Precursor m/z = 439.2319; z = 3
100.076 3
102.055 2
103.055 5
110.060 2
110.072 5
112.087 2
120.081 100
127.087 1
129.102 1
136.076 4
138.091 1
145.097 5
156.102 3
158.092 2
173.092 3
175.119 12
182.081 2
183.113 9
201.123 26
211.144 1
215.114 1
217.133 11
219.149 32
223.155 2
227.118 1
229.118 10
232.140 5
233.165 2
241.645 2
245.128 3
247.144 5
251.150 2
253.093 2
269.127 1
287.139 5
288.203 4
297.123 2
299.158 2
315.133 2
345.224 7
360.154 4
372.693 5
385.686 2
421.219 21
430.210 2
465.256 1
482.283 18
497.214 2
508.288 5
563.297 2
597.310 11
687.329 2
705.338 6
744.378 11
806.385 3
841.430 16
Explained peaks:
175.12 y1 +R
232.14 y2 +G
345.22 y3 +L
482.28 y4 +H
241.65 y4++
597.31 y5 +D
299.16 y5++
744.38 y6 +F
372.69 y6++
841.43 y7 +P
421.22 y7++
247.14 b2 +FV
158.09 y1-NH3
215.11 y2-NH3
465.26 y4-NH3
219.15 a2
201.12 int(VE-CO)
217.13 int(PF-CO)
223.16 int(HL-CO)
229.12 int(VE)
245.13 int(PF)
251.15 int(HL)
253.09 int(DH)
360.15 int(PFD)
497.21 int(PFDH)
102.06 imm. E
110.07 imm. H
112.09 imm. R-NH3
120.08 imm. F
What it could be:
  FVEVPFDHLGR (firm)
Formula: C62H90N16O16
Error: +1.4 ppm
Share of listed intensity explained: 80%
Bonds covered: 8 of 10
Neutral mass: 1314.674 Da
Termini: one end was not made by the enzyme

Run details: The sample was sourced from Synechococcus elongatus PCC 7942 = FACHB-805. Proteolytic enzyme: trypsin. Run on Q Exactive.